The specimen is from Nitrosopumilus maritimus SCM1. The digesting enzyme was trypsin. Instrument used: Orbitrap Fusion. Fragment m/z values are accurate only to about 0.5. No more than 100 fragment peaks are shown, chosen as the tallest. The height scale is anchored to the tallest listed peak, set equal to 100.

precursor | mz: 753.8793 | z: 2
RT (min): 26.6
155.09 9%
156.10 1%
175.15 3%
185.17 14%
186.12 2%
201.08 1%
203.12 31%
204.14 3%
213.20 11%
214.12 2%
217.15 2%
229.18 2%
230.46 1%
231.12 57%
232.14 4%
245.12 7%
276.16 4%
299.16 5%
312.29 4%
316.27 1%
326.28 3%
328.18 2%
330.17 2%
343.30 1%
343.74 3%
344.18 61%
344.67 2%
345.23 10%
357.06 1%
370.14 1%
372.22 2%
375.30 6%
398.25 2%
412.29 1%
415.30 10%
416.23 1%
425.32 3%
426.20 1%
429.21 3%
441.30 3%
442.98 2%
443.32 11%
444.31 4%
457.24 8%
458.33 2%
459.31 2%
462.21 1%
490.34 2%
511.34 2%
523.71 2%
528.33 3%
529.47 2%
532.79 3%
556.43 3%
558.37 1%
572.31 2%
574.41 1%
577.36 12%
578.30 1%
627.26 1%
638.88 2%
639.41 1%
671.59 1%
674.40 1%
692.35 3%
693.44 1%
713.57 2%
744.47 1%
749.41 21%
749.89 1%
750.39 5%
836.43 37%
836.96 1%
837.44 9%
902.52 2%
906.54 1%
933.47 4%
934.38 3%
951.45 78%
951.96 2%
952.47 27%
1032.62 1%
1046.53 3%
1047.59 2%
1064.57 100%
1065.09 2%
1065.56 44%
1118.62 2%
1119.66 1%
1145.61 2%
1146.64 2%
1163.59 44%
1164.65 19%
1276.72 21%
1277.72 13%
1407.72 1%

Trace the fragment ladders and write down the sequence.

Precursor record: m/z 753.8793 | charge 2+ | neutral mass 1505.744 Da.

Series: y; read from: C-terminus; start: water plus a proton (19.018):
y1 175.15: +156.13 = R
y2 276.16: +101.01 = T
y3 375.30: +99.14 = V
y4 490.34: +115.04 = D
y5 577.36: +87.02 = S
y6 692.35: +114.99 = D
y7 749.41: +57.06 = G
y8 836.43: +87.02 = S
y9 951.45: +115.02 = D
y10 1064.57: +113.12 = L/I
y11 1163.59: +99.02 = V
y12 1276.72: +113.13 = L/I
How far from the last y ion to MH+? 230.03 = a gap (could be D + D, or E + T, or M + V, in either order)

The b series goes from the N-terminus, and its starting value is a proton (1.007):
b2 231.12: +230.11 = a gap (could be D + D, or E + T, or M + V, in either order)
b3 344.18: +113.06 = L/I
b4 443.32: +99.14 = V
b5 556.43: +113.11 = L/I

These steps get as far as {230.11}LVLDSGDSDVTR, leaving the gaps open. L is written for L/I.

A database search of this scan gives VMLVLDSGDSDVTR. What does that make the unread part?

The gap of 230.11 is VM, calculated 230.109.
Total: 1505.740 Da calculated, 1505.744 Da from the precursor.

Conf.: 0.99
Peak labels:
175.15 y1
276.16 y2
375.30 y3
490.34 y4
577.36 y5
692.35 y6
749.41 y7
836.43 y8
951.45 y9
1064.57 y10
532.79 y10^2
1163.59 y11
1276.72 y12
231.12 b2
344.18 b3
443.32 b4
556.43 b5
933.47 y9-18
1046.53 y10-18
1145.61 y11-18
213.20 b2-18
326.28 b3-18
425.32 b4-18
203.12 a2
415.30 a4
528.33 a5
426.20 b4-18 13C
444.31 b4 13C
578.30 y5 13C
693.44 y6 13C
1164.65 y11 13C
1277.72 y12 13C